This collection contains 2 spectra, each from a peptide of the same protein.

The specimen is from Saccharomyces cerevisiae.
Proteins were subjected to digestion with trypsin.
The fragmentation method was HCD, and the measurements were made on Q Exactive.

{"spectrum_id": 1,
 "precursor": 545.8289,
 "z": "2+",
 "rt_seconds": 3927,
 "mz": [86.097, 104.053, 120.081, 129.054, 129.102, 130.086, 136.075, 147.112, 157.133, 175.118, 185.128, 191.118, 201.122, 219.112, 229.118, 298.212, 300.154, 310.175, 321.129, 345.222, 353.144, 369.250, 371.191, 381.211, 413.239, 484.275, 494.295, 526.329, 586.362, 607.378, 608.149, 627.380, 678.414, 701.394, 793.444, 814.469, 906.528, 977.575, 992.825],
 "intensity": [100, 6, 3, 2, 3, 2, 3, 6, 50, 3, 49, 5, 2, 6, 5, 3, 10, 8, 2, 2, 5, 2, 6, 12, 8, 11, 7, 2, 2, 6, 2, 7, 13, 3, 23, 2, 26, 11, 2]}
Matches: {"LALDALLAYK": 0.99}
Identified fragments:
  86.10 imm L/I
  157.13 a2
  185.13 b2
  906.53 y8
  793.44 y7
  678.41 y6
  381.21 y3
  484.28 b5
  300.15 internal-ALD
  310.18 y2
  413.24 b4
  494.30 y4
  607.38 y5
  371.19 internal-ALDA
  147.11 y1
  229.12 internal-LD
  298.21 b3
  136.08 imm Y
  129.10 y1-H2O
  369.25 internal-ALLA
  201.12 internal-LD-CO
  130.09 y1-NH3

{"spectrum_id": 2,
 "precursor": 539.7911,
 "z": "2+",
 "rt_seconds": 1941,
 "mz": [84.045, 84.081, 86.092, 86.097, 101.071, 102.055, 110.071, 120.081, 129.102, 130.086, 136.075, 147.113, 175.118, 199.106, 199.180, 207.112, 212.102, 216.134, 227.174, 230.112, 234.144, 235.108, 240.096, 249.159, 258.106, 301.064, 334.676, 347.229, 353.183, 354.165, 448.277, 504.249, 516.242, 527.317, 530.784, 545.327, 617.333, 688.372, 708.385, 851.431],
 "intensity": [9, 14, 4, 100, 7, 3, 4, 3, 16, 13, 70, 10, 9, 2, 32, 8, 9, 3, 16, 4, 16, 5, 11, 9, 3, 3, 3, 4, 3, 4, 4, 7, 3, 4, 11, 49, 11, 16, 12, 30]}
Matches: {"QELYPTLSK": 0.99}
Identified fragments:
  86.10 imm L/I
  136.08 imm Y
  545.33 y5
  129.10 y1-H2O
  234.14 y2
  84.08 imm K-NH3
  130.09 y1-NH3
  708.39 y6
  240.10 b2-H2O
  530.78 parent-H2O^2
  147.11 y1
  84.05 imm E-H2O
  101.07 a1
  354.17 b3-NH3
  448.28 y4
  230.11 a2
  527.32 y5-H2O
  347.23 y3
  516.24 b4-H2O
  258.11 b2
  216.13 y2-H2O
  353.18 b3-H2O
  102.06 imm E
  199.11 internal-PT

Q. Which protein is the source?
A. U3 small nucleolar RNA-associated protein 20 (UTP20, P35194).